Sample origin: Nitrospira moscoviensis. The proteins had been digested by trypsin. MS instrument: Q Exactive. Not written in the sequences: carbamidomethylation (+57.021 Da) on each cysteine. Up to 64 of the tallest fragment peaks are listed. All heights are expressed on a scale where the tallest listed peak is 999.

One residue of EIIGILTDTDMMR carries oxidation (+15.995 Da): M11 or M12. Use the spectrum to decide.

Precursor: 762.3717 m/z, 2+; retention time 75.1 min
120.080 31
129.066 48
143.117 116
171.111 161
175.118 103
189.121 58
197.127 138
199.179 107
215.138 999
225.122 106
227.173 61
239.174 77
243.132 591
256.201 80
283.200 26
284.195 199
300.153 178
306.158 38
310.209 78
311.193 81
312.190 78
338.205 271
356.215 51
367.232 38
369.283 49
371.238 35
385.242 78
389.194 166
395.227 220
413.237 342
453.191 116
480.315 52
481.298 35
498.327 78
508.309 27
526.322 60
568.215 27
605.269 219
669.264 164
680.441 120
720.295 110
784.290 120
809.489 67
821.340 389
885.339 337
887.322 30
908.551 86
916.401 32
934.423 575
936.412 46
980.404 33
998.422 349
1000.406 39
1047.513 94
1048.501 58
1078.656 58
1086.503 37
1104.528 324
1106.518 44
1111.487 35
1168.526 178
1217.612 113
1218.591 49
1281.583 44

The position is M11, as in EIIGILTDTDM(ox)MR. Judged by y2+ at 306.158 and b11+ at 1218.591, the fit is to M11 and not to M12.

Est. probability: 90%
Other candidates: EIIGILTDTDMM(ox)R (prob. 10%)
Annotation, assuming the first: [(215.138, "a2+"), (243.132, "b2+"), (934.423, "y8-CH4SO+"), (821.340, "y7-CH4SO+"), (998.422, "y8+"), (413.237, "b4+"), (885.339, "y7+"), (1104.528, "y10-CH4SO+"), (338.205, "b3-H2O+"), (395.227, "b4-H2O+"), (605.269, "y5-CH4SO+"), (284.195, "int(IIG)"), (1168.526, "y10+"), (389.194, "y3-CH4SO+"), (669.264, "y5+"), (171.111, "int(IG)"), (784.290, "y6+"), (143.117, "int(IG-CO)"), (453.191, "y3+"), (1217.612, "y11-CH4SO+"), (720.295, "y6-CH4SO+"), (199.179, "int(II-CO)"), (225.122, "b2-H2O+"), (175.118, "y1+"), (1047.513, "y9-CH4SO+"), (498.327, "a5+"), (385.242, "a4+"), (227.173, "int(II)"), (526.322, "b5+"), (356.215, "b3+"), (1218.591, "b11+"), (306.158, "y2+"), (980.404, "y8-H2O+"), (568.215, "y4+"), (508.309, "b5-H2O+")]